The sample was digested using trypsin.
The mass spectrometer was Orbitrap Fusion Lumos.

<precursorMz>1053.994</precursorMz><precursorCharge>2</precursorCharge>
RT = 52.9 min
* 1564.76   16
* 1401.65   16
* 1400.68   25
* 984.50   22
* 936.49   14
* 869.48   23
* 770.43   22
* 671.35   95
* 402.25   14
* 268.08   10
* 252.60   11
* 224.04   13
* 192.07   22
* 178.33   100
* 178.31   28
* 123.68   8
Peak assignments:
402.25	y3 +LNR
671.35	y6 +PGD
869.48	y8 +VV
984.50	y9 +D
1400.68	y12 +C[Propionamide]EL
Possible peptides:
1. GSAEAQYC[Propionamide]ELDVVPGDLNR (confidence 90%)
Chemical formula: C88H139N25O33S
Monoisotopic mass: 2105.9688 Da
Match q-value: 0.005
Measured neutral mass: 2105.973 Da
Residues the ladder does not order: G1-Y7, C8-L10, P14-D16, L17-R19